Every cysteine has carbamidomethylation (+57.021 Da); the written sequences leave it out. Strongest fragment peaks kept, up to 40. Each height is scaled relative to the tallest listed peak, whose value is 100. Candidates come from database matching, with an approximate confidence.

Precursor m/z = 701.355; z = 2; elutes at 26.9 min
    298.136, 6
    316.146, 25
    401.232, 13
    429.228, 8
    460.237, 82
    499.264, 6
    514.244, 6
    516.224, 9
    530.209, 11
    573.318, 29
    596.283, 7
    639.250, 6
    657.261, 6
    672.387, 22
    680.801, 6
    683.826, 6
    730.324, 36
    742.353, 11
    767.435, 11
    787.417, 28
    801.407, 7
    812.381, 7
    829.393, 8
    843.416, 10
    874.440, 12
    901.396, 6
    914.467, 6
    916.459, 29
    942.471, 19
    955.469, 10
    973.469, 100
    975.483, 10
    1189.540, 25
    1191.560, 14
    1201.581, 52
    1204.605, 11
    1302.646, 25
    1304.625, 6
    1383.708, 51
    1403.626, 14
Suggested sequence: VTDLGEDVLPESK
Estimated probability: 99%
Mods: none; Calculated monoisotopic mass: 1400.7035 Da; Protein match: Lon protease homolog, mitochondrial (PIM1, A0A9W4UK69); Neutral mass: 1400.695 Da
Peak assignments:
298.136 b3-H2O
316.146 b3
429.228 b4
460.237 y4
573.318 y5
672.387 y6
730.324 b7
787.417 y7
829.393 b8
916.459 y8
942.471 b9
955.469 y9-H2O
973.469 y9
1201.581 y11
1302.646 y12

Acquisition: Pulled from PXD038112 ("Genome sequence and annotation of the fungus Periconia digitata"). Organism of origin: Periconia digitata. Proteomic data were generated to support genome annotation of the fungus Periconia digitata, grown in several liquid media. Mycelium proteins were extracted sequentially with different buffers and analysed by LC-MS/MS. Recorded for this sample: strain: Y3 (CNCM I-4278); material: mycelium. The sample was digested using trypsin. For these measurements the instrument was timsTOF Pro.